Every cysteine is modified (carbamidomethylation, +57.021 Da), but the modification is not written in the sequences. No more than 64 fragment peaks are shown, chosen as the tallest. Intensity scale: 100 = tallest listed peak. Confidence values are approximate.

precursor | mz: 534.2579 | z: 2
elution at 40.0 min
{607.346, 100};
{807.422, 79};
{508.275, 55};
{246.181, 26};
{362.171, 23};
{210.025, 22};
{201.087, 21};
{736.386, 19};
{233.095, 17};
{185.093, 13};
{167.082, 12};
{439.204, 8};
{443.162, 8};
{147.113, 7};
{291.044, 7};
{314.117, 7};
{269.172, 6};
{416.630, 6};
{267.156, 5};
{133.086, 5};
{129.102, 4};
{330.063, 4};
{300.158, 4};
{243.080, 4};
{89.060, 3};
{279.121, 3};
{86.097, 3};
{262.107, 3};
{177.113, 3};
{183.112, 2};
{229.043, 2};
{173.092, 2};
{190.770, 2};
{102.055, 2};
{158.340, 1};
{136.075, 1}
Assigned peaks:
ion	m/z
y1+	147.11
y2+	246.18
y4+	508.28
y5+	607.35
y6+	736.39
y7+	807.42
y1-H2O+	129.10
b2-H2O+	243.08
b3-H2O+	314.12
b4-H2O+	443.16
a1+	102.06
a2+	233.10
int AE-CO	173.09
int AE	201.09
int VFD	362.17
What it could be:
  EMAEVFDVK, 0.99
Mods: none | Chemical formula: C47H74N10O16S | Explained intensity: 76% | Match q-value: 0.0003 | Protein: Fe3+-siderophore ABC transporter,substrate binding protein (CMN_00335, A0AAI8ZG53) | Precursor neutral mass: 1066.501 Da

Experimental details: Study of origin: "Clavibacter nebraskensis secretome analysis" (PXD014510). The sample originates from Clavibacter nebraskensis NCPPB 2581. Protease used: trypsin. Analysis was carried out on Q Exactive.